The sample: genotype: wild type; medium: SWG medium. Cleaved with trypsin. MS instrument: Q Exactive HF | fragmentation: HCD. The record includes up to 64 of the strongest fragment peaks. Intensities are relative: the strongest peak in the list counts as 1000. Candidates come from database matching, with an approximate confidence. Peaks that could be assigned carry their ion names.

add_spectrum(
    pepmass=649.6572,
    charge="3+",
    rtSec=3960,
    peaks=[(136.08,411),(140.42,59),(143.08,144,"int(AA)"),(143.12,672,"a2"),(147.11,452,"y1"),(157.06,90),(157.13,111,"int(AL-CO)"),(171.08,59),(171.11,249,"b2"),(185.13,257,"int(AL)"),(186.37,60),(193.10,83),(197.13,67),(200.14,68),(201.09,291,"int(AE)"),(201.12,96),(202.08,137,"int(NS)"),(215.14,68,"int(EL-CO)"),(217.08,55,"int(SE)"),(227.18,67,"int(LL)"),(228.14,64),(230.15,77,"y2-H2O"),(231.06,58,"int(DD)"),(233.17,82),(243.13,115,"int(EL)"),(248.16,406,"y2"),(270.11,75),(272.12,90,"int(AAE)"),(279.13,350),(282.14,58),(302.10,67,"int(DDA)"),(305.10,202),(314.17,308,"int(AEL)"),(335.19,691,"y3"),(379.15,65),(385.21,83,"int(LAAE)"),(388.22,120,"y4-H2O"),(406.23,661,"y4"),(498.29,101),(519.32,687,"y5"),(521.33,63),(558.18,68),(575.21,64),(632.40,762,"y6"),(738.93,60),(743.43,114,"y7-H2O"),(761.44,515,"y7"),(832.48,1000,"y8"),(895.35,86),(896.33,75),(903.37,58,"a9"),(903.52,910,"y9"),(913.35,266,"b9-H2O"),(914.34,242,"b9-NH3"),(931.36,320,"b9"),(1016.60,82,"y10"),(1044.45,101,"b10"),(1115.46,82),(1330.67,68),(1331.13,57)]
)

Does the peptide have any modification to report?
No reportable modification.

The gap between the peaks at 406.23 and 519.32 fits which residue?
Subtraction gives 113.09, which matches the residue mass of leucine or isoleucine (L/I) (113.08).

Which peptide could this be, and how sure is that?
GLNSEEDDALAAELLASTK (prob. 99%)

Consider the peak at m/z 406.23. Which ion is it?
Assignment for m/z 406.23: y4, i.e. the last 4 residues (ASTK), charge 1+.